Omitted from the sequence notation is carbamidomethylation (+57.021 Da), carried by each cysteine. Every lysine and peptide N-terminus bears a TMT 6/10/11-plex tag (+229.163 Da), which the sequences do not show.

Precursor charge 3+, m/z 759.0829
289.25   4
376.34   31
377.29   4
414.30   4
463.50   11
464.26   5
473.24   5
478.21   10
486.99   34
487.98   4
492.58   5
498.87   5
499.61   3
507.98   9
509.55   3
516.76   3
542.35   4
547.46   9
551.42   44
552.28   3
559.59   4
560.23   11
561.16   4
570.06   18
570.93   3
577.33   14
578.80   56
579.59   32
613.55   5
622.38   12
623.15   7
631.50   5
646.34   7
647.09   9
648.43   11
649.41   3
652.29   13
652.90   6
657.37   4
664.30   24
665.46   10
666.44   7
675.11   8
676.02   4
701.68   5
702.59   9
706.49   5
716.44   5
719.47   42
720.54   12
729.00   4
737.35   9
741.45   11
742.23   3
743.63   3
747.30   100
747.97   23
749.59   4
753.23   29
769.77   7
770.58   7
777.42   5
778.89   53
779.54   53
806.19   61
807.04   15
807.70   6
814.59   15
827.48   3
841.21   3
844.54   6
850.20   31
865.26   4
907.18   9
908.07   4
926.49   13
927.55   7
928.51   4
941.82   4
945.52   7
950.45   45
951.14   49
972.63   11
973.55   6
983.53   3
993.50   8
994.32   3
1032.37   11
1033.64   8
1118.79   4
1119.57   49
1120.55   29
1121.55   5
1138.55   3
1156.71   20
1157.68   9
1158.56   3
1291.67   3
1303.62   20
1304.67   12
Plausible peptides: {"FGLPAETSSPSPGVAANSK": 0.99}
Modified residues: only the fixed ones
Calculated monoisotopic mass: 2274.2262 Da
Share of listed intensity explained: 49%
Backbone bonds with an ion: 11 of 18
From protein: SAP domain containing ribonucleoprotein (sarnp, A0A671UZD7)
Location: 132-150
Taxon: Sparus aurata
Observed mass: 2274.227 Da
Explained peaks: 578.80: y10++, 778.89: b14++, 1119.57: b9, 950.45: b18++ or y18++, 551.42: b9-H2O++, 719.47: y5, 486.99: y8++, 850.20: b16++, 376.34: y1, 753.23: precursor-H2O+++, 1120.55: b9 isotope, 1303.62: b11, 1156.71: y10, 570.06: y10-H2O++, 814.59: b15++, 577.33: y3, 652.29: b11++, 1304.67: b11 isotope, 720.54: y5 isotope, 622.38: y11++, 648.43: y4, 972.63: y8, 560.23: b9++, 907.18: b17++, 547.46: b3, 1157.68: y10 isotope, 945.52: b7, 844.54: b6, 973.55: y8 isotope, 716.44: y13++, 649.41: y4 isotope

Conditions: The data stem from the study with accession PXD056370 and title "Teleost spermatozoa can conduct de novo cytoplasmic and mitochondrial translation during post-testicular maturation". The sample was prepared from Sparus aurata. The study asks whether gilthead seabream spermatozoa synthesise proteins during post-testicular maturation. Germ cells and spermatozoa at successive stages (testicular haploid germ cells, intratesticular, excurrent duct and ejaculated sperm) were compared by TMT quantitative proteomics, complemented by in vitro incubation, motility assays and polysome profiling. Proteolysis was carried out with trypsin. The fragmentation method was CID. Fragments were measured at unit resolution, so match them within 0.5 m/z.